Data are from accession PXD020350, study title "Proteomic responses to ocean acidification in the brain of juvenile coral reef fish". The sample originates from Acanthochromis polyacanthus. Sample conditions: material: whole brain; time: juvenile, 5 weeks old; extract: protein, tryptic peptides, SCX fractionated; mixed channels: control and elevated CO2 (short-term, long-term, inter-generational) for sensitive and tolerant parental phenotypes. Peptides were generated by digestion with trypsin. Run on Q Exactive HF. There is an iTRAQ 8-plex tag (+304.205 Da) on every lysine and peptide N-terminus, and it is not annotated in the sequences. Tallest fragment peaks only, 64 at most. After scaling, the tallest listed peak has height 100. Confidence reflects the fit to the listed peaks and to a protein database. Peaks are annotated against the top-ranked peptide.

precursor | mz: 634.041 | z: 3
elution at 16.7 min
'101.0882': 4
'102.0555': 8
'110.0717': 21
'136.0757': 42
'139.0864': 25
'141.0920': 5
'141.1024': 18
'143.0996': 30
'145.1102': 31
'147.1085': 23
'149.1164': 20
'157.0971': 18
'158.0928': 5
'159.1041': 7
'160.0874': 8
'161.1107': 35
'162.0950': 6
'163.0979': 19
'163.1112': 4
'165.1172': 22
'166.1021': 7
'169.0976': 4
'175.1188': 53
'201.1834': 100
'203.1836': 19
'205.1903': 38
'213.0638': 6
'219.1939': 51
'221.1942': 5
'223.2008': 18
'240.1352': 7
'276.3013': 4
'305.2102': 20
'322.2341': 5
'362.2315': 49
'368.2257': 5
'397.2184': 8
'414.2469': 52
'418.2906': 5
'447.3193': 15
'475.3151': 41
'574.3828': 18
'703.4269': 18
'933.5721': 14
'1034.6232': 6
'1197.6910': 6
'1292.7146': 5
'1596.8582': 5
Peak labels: y1 (175.1188), y4 (414.2469), y6 (933.5721), y7 (1034.6232), y8 (1197.6910), b1 (362.2315), b2 (475.3151), b3 (574.3828), b4 (703.4269), y1-NH3 (158.0928), y4-NH3 (397.2184), a2 (447.3193), int(PAA) (240.1352), imm E (102.0555), imm Y (136.0757), intact tag (305.2102)
Proposed peptide: GIVEYTSKPAAR
Assignment confidence: very high, 99%
Mods: only the fixed ones | Calculated mass: 1899.1039 Da | Cleavages seen: 8 of 11 | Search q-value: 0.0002 | Source protein: Non-POU domain containing, octamer-binding (A0A3Q1FW23) | Organism: Acanthochromis polyacanthus | Measured neutral mass: 1899.101 Da | Residues whose order the peaks leave open: S7-K8, P9-A11